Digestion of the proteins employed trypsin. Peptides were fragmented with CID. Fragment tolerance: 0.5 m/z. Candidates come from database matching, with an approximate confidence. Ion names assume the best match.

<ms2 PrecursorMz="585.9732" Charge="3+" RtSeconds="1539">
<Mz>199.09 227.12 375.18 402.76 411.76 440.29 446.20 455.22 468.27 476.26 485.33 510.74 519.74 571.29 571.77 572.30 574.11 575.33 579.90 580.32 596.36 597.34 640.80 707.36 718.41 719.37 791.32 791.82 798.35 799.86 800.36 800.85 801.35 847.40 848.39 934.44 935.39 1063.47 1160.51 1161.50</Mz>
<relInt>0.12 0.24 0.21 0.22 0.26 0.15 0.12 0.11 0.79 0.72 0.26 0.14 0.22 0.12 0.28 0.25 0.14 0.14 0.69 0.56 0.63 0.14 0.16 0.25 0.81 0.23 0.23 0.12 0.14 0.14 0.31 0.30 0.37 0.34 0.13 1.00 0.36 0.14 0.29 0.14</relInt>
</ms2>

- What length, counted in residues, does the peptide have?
  12 amino acid residues.

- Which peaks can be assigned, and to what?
  375.18 [y3+], 476.26 [y4+], 718.41 [y6+], 847.40 [y7+], 934.44 [y8+], 1063.47 [y9+], 1160.51 [y10+], 596.36 [b2+], 411.76 [b4++], 455.22 [b5++], 519.74 [b6++], 640.80 [b8++], 791.32 [b11++], 571.29 [y5-H2O+], 571.77 [y10-H2O++], 510.74 [b6-H2O++], 579.90 [precursor-H2O+++], 597.34 [b2+ 13C], 719.37 [y6+ 13C], 848.39 [y7+ 13C], 935.39 [y8+ 13C], 1161.50 [y10+ 13C]

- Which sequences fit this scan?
  YK(tmtpro)PESEELTAER (prob. 0.99)